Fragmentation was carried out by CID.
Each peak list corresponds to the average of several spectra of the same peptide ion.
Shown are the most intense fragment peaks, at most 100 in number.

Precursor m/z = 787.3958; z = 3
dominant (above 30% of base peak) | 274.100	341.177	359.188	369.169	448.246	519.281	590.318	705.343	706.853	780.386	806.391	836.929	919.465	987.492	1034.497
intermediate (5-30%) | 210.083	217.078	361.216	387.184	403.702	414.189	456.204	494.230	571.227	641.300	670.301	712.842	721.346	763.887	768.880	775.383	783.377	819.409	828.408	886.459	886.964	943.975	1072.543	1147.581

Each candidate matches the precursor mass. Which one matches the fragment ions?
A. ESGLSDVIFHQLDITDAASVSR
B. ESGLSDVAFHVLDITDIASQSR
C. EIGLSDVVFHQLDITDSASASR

Pick A, ESGLSDVIFHQLDITDAASVSR. Matched fragment ions of the b and y series: 22 for A, 8 for B and 0 for C.

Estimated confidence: 0.99
Assigned peaks: 217.078 b2; 274.100 b3; 359.188 a4; 361.216 y3; 369.169 b4-H2O; 387.184 b4; 403.702 y8²⁺; 448.246 y4; 456.204 b5-H2O; 494.230 internal-HQLD; 519.281 y5; 571.227 b6-H2O; 590.318 y6; 670.301 b7-H2O; 705.343 y7; 706.853 y13²⁺; 721.346 b13²⁺; 768.880 b14-H2O²⁺; 780.386 y14²⁺; 783.377 b8-H2O; 806.391 y8; 819.409 b15-H2O²⁺; 828.408 b15²⁺; 836.929 y15²⁺; 886.459 y16²⁺; 886.964 y16²⁺ 13C; 919.465 y9; 943.975 y17²⁺; 987.492 y18²⁺; 1034.497 y10; 1072.543 y20²⁺; 1147.581 y11